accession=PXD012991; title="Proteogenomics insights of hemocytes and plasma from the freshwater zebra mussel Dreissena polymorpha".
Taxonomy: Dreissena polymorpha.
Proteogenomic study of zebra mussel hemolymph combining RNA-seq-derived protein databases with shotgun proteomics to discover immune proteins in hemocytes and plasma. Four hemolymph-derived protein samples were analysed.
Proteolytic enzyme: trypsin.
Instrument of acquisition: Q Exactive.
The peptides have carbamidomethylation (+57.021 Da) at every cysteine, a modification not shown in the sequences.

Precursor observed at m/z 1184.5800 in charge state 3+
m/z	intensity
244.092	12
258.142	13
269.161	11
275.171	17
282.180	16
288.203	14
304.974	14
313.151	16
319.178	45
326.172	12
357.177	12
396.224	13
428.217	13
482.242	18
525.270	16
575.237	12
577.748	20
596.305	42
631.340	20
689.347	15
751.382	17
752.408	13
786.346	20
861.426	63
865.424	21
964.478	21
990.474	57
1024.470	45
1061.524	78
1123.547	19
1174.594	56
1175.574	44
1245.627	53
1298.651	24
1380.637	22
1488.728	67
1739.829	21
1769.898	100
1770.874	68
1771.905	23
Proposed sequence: FK[+43.0058]YPNTACELLTSDVPAINEALAETEENIQK
Match probability: 40%
Close rivals: none
Labelled peaks: 244.092 -> internal NE; 258.142 -> y2-NH3; 275.171 -> y2; 282.180 -> internal PAI; 313.151 -> internal PNT; 319.178 -> b2; 357.177 -> internal INE; 396.224 -> internal PAIN; 428.217 -> internal AINE; 482.242 -> b3; 525.270 -> internal PAINE; 577.748 -> b9^2; 596.305 -> internal PAINEA; 631.340 -> y5; 861.426 -> y7; 865.424 -> b7; 990.474 -> y8; 1061.524 -> y9; 1174.594 -> y10; 1245.627 -> y11; 1380.637 -> b11; 1488.728 -> y13; 1769.898 -> y16